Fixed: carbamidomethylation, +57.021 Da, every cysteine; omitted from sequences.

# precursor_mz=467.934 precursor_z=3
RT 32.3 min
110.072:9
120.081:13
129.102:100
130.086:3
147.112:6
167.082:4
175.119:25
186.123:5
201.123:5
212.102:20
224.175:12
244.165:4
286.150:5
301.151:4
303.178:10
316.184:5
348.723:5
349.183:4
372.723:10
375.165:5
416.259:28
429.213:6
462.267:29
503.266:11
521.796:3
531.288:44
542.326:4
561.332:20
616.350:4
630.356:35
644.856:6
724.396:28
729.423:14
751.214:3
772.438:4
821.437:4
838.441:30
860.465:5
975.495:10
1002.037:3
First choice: LKGKDMVVDIQR (confidence 0.99)
PTMs: none | Theoretical neutral mass: 1400.7810 Da | Share of listed intensity explained: 38% | From protein: Nuclear migration protein nudC (NUDC, Q9Y266) | Organism: Homo sapiens
Annotation:
531.288	y4
630.356	y5
416.259	y3
175.119	y1
729.423	y6
224.175	b2-18
975.495	y8
303.178	y2
644.856	y11^2
860.465	y7
186.123	int KG
286.150	y2-17
772.438	b7
301.151	int GKD
542.326	b5

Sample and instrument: Organism(s): Homo sapiens. Conditions of this sample: run type: fraction series; material: kidney cortex biopsy, pooled; fraction: gel slice 15. The proteins were cleaved with trypsin. Instrument used: Q Exactive HF.